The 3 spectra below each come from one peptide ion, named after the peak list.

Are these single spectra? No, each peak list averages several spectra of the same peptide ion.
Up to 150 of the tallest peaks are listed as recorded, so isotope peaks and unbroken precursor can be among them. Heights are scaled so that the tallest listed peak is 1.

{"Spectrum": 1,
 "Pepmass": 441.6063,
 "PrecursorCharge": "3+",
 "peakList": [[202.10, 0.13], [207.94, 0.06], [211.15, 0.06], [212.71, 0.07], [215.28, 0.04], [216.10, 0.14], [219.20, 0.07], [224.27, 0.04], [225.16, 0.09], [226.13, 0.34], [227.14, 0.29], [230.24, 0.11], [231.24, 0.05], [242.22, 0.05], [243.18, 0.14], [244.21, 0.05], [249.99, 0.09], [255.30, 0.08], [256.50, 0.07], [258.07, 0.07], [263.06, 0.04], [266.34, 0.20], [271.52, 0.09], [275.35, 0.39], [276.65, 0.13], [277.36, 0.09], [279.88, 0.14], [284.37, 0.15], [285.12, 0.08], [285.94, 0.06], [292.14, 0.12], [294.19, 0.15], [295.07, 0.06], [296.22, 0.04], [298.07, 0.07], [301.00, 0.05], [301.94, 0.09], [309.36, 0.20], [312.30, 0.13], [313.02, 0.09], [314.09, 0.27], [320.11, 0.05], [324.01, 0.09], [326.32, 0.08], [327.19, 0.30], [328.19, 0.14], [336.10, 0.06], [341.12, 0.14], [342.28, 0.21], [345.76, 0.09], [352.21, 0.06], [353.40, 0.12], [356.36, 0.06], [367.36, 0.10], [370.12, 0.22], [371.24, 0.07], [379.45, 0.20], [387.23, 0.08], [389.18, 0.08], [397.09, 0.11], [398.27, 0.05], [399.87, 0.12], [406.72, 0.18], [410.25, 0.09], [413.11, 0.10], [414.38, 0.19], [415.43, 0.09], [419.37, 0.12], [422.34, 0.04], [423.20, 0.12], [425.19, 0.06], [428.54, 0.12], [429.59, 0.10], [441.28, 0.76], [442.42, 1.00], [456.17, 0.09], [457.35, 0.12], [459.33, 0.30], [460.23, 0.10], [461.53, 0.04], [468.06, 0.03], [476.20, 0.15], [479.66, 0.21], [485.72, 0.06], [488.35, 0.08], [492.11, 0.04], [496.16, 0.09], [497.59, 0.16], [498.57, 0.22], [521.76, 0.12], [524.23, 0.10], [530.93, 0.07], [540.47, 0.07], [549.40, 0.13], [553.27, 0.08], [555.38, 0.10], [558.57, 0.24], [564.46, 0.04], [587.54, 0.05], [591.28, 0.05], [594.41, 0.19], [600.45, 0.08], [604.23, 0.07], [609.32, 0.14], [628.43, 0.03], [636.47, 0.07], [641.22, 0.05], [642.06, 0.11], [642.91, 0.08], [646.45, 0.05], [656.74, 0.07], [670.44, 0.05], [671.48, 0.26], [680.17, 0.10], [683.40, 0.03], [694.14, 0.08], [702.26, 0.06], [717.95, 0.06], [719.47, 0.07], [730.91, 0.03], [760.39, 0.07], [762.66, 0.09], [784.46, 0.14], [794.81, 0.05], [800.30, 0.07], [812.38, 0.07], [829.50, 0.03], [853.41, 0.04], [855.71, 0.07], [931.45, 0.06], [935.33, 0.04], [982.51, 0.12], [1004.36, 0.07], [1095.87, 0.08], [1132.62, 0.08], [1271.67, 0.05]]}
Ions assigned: 275.35 (y2) | 459.33 (y4) | 558.57 (y5) | 279.88 (y5^2+) | 671.48 (y6) | 784.46 (y7) | 855.71 (y8) | 428.54 (y8^2+) | 549.40 (y10^2+) | 226.13 (b2) | 460.23 (y4 isotope)
Best hit: E[Glu->pyro-Glu]NLEALLVALKK
Probability correct: 0.98
Elemental formula: C61H107N15O17; Matched intensity: 14%; Bond coverage: 7 of 11; Taxon: Escherichia coli

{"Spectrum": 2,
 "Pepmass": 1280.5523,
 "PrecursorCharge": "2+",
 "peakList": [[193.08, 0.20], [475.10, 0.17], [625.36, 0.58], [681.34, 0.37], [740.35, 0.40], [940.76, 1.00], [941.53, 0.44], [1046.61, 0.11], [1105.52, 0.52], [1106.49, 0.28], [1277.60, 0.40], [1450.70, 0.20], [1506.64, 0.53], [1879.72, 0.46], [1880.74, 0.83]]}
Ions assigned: 625.36 (y5) | 740.35 (y6) | 1105.52 (y9) | 1277.60 (y11) | 1506.64 (y14) | 1879.72 (y17) | 940.76 (y17^2+) | 681.34 (b6) | 193.08 (a2) | 1106.49 (y9 isotope)
Best hit: GYTDMLPEFGGDTAYSDDFFVGR
Probability correct: 0.90
Elemental formula: C115H158N26O39S; Matched intensity: 73%; Bond coverage: 6 of 22; Taxon: Escherichia coli

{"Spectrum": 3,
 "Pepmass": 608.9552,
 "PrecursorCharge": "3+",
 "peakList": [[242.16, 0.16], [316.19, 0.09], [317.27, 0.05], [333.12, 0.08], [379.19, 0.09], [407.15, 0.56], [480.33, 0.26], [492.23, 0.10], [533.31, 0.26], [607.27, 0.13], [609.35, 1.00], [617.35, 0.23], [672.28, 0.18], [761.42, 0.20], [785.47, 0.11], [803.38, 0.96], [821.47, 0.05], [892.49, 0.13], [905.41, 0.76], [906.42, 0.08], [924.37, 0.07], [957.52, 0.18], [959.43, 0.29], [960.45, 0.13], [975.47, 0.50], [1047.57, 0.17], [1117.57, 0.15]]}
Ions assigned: 333.12 (y3) | 617.35 (y5) | 803.38 (y7) | 959.43 (y9) | 1117.57 (y11) | 407.15 (b4) | 316.19 (y3-NH3) | 761.42 (b8-H2O) | 905.41 (b10-H2O) | 379.19 (a4) | 492.23 (a5) | 480.33 (y4 or y9^2+) | 906.42 (b10-H2O isotope) | 960.45 (y9 isotope)
Best hit: Q[Gln->pyro-Glu]SHAISTASGVGEHFADK
Probability correct: 0.90
Elemental formula: C78H117N23O28; Matched intensity: 57%; Bond coverage: 6 of 17; Taxon: Escherichia coli

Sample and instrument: The sample comes from Escherichia coli. Fragmentation by HCD. Fragment m/z values are accurate only to about 0.5.